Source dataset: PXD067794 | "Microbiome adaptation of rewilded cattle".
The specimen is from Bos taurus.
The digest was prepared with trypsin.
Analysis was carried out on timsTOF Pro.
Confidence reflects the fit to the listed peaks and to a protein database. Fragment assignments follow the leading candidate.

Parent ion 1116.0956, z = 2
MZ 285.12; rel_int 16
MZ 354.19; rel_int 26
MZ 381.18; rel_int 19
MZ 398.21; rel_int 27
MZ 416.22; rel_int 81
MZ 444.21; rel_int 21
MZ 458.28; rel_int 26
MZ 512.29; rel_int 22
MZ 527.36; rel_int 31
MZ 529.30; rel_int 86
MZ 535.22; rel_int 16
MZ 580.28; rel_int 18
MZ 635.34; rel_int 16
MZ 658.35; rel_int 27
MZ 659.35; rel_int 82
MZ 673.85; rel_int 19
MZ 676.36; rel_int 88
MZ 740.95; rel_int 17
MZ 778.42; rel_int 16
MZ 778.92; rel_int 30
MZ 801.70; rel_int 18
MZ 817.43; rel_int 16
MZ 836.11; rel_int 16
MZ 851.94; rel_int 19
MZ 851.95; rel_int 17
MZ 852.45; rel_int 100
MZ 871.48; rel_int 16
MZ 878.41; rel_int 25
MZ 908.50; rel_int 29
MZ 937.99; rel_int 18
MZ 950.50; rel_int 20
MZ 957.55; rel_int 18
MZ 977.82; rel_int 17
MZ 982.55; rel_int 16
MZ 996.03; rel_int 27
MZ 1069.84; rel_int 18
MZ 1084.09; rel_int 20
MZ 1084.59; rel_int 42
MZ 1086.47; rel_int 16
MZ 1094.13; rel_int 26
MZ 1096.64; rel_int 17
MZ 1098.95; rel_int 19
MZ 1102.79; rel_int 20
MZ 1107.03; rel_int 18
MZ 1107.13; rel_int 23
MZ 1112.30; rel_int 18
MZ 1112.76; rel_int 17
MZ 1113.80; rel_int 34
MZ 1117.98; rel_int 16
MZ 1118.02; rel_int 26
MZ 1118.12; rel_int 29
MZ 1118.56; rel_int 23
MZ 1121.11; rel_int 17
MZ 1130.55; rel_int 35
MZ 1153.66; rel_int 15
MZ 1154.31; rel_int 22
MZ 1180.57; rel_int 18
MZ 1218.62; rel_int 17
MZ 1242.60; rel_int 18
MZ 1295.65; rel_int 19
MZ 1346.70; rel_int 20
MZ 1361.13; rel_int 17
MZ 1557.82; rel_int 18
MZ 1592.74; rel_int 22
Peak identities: no ion series assigned
Sequence: unidentified
Observed mass: 2230.177 Da